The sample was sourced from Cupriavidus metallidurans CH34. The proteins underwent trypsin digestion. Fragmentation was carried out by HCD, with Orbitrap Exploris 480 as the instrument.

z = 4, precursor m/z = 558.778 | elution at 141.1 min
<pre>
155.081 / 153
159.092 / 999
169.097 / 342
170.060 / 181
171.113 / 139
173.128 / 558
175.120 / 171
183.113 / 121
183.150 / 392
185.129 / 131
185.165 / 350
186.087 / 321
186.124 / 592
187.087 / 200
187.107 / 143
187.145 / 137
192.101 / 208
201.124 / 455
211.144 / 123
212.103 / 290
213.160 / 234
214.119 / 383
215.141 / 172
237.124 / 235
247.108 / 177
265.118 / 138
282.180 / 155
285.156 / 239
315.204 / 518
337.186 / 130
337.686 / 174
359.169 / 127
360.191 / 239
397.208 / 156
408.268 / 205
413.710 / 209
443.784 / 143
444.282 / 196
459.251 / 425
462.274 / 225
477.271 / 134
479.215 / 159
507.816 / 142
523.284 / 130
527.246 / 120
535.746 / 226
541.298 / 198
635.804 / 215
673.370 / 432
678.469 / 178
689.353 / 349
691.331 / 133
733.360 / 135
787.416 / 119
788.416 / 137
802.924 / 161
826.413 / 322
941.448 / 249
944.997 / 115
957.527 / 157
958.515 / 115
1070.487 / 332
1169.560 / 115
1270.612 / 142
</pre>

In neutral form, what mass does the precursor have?
The m/z less the proton mass (1.00728), all multiplied by 4, is 2231.083 Da.

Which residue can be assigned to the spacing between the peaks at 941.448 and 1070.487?
Taking the difference yields 129.039, in agreement with glutamate (E), residue mass 129.043.

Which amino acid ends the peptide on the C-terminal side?
R, arginine.

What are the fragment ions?
- y1 +R, 175.120
- y3 +HF, 459.251
- y5 +MV, 689.353
- y6 +H, 826.413
- y6++, 413.710
- y7 +D, 941.448
- y8 +E, 1070.487
- y8++, 535.746
- y9 +V, 1169.560
- y10 +T, 1270.612
- y10++, 635.804
- b2 +YT, 265.118
- b4 +LV, 477.271
- y4-NH3, 541.298
- y11-H2O++, 691.331
- b2-H2O, 247.108
- b3-H2O, 360.191
- a2, 237.124
- immonium W, 159.092

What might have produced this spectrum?
YTLVVAWETVEDHMVHFR - 0.99

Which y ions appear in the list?
y1, y3, y5, y6, y7, y8, y9 and y10.

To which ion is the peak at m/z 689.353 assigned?
The peak at m/z 689.353 comes from y5, that is, the last 5 residues (MVHFR), charge 1+.